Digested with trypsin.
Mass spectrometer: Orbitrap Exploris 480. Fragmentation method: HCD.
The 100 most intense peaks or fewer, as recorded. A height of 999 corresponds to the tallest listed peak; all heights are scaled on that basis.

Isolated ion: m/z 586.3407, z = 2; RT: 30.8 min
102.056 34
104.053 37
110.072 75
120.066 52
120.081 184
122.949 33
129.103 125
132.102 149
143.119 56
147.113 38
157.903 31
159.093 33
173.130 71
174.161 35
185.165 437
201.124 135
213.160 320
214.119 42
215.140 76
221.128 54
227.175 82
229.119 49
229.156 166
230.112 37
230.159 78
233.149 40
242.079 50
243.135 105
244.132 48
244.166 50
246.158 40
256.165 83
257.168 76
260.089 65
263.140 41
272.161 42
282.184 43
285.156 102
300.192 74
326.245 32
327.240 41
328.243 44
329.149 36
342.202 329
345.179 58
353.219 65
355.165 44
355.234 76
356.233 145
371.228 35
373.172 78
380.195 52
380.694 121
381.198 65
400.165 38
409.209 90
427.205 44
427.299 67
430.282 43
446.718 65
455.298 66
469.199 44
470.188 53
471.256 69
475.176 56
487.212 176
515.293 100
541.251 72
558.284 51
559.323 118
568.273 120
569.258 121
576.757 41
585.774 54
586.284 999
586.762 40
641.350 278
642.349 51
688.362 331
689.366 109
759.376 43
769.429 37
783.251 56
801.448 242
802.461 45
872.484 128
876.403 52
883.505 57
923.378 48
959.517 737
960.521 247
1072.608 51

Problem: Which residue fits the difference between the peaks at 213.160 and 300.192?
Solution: The residue mass of serine (S) is 87.032, which matches the gap of 87.032.

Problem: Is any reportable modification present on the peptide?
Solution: Nope.

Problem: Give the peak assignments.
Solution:
246.158  y2 +AR
430.282  y4 +AL
559.323  y5 +E
688.362  y6 +E
801.448  y7 +I
872.484  y8 +A
959.517  y9 +S
1072.608  y10 +L
213.160  b2 +VL
300.192  b3 +S
371.228  b4 +A
471.256  y9-H2O 2+
282.184  b3-H2O
353.219  b4-H2O
185.165  a2
256.165  ALA internal
272.161  LSA internal
102.056  Imm-E
689.366  y6 M+1
960.521  y9 M+1

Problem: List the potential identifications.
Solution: VLSAIEEALAR
Assignment confidence: 99%

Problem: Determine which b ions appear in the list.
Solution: b2, b3 and b4.

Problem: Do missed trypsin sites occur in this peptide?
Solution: Zero missed sites.

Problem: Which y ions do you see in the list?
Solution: y2, y4, y5, y6, y7, y8, y9 and y10.